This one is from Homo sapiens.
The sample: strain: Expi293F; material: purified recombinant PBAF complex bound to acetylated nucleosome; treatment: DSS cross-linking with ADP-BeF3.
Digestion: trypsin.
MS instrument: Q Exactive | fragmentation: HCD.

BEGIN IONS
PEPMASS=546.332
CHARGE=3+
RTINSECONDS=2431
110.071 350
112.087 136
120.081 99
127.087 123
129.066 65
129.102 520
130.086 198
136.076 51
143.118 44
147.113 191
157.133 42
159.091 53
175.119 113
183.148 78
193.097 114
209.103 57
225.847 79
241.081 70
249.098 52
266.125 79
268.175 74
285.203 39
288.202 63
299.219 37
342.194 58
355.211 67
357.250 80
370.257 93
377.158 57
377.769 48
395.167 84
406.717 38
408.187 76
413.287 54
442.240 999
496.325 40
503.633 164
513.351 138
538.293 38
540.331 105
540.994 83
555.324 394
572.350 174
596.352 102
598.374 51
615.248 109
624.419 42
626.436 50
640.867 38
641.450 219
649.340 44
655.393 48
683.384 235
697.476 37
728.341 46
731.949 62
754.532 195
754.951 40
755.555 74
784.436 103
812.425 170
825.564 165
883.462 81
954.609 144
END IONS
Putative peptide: [+57.0215]-RLDIQEALKRPIK
P(correct): 60%
Not ruled out: RLD[+57.0215]IQEALKRPIK 10%
The doubt is over which residue is modified.
Marked peaks (first sequence):
147.113  y1
357.250  y3
513.351  y4
641.450  y5
754.532  y6
377.769  y6^2+
825.564  y7
413.287  y7^2+
954.609  y8
598.374  y10^2+
442.240  b3
555.324  b4
683.384  b5
342.194  b5^2+
812.425  b6
406.717  b6^2+
883.462  b7
129.102  y1-H2O
130.086  y1-NH3
496.325  y4-NH3
624.419  y5-NH3
538.293  b4-NH3
299.219  a2
784.436  a6
540.331  precursor-H2O^3+
285.203  int. KR
112.087  imm. R-NH3